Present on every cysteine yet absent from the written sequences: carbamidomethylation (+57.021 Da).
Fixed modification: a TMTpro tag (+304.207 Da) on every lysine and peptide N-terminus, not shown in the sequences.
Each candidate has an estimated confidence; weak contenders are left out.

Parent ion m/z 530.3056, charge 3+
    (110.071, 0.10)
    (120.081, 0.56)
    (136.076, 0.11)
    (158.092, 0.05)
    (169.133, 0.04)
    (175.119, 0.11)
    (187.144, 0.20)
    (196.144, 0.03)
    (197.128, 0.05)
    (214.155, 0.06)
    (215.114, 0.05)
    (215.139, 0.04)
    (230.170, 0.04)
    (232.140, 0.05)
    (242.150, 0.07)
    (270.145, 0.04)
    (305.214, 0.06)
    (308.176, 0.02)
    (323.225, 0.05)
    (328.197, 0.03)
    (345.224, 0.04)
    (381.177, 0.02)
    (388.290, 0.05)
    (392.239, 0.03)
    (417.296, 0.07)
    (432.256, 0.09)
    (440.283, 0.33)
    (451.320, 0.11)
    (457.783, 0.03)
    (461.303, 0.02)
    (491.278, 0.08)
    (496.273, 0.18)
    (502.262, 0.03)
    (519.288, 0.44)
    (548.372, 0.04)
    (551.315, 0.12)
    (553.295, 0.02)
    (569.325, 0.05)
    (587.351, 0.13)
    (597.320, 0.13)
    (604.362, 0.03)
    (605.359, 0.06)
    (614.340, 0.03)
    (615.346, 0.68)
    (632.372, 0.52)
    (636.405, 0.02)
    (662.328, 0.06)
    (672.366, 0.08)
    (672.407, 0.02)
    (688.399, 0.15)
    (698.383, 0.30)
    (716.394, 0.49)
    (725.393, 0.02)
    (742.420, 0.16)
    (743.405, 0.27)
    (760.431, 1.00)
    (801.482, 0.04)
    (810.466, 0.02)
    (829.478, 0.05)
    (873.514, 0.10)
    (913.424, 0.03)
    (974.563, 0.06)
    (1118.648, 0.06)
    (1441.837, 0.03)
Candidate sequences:
#1 FYTIQISSLGR (99%)
PTMs: only the fixed ones
Molecular formula: C67[13C]7H118N16[15N]2O20
Precursor error: +0.3 ppm
Matched intensity: 74%
Bonds covered: 9 of 10
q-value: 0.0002
Protein: Alpha-galactosidase (Gla, A0ABK0LNX9)
Location: 366-376
Protein's organism: Rattus norvegicus
Residues the ladder does not order: F1-Y2
What each peak is:
  175.12 y1
  232.14 y2
  345.22 y3
  432.26 y4
  519.29 y5
  632.37 y6
  760.43 y7
  873.51 y8
  974.56 y9
  615.35 b2
  716.39 b3
  829.48 b4
  158.09 y1-NH3
  215.11 y2-NH3
  328.20 y3-NH3
  502.26 y5-NH3
  308.18 y6-NH3(2+)
  742.42 y7-H2O
  743.41 y7-NH3
  698.38 b3-H2O
  587.35 a2
  688.40 a3
  801.48 a4
  187.14 internal TI-CO
  197.13 internal TI-H2O
  214.16 internal IQ-CO
  215.14 internal TI
  242.15 internal IQ
  120.08 F immonium
  136.08 Y immonium
  305.21 tag ion

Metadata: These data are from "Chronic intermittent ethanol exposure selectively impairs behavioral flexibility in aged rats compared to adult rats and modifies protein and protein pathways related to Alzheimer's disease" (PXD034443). The sample was taken from Rattus norvegicus. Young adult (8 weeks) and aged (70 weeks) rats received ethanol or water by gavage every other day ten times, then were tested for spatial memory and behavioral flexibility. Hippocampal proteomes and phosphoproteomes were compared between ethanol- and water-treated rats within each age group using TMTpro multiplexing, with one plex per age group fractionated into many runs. Conditions of this sample: material: hippocampus; time: young adult (8 weeks old at start); tmt mix: ethanol gavage and water gavage rats; fraction: 22. The protease here was trypsin. The spectra were recorded on Q Exactive HF.